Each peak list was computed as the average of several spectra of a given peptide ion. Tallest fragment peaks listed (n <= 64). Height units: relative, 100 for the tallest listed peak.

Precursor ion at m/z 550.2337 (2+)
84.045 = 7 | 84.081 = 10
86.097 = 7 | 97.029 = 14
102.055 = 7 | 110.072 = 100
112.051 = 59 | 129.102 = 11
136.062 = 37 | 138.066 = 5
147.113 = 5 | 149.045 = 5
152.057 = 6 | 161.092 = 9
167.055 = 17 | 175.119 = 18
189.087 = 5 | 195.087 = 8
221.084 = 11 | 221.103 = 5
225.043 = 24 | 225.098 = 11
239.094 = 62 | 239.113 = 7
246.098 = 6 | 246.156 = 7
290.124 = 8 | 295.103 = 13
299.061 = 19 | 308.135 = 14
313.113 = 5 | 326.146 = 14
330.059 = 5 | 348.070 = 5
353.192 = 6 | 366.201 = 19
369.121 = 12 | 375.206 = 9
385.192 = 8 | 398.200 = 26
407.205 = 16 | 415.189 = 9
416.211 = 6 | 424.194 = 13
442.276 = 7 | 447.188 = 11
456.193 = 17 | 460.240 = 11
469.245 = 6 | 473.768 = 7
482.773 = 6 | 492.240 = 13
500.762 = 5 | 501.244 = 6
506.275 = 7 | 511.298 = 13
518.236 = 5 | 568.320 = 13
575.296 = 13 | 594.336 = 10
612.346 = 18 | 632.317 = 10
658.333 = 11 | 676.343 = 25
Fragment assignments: 175.119 is y1 +R; 246.156 is y2 +A; 506.275 is y4 +IM[Oxidation]; 456.193 is y7 2+ +HTS[Phospho]; 189.087 is b2 +TS; 326.146 is b3 +H; 442.276 is y4-CH4SO; 575.296 is y5-H3PO4; 676.343 is y6-H3PO4; 407.205 is y7-H3PO4 2+; 424.194 is y7-CH4SO 2+; 447.188 is y7-H2O 2+; 308.135 is b3-H2O; 161.092 is a2; 501.244 is precursor-H3PO4 2+; 518.236 is precursor-CH4SO 2+; 86.097 is Imm-L/I; 110.072 is Imm-H
Ranked matches:
1) TSHTS[Phospho]IM[Oxidation]AR (medium)
2) TSHT[Phospho]SIM[Oxidation]AR (very low)
The peaks do not settle the modification site.
From protein: Phosphoenolpyruvate-protein phosphotransferase (ptsI, P08839)
Residues: 187-195
Organism: Escherichia coli

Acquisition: organism=Escherichia coli. The data were collected using HCD fragmentation.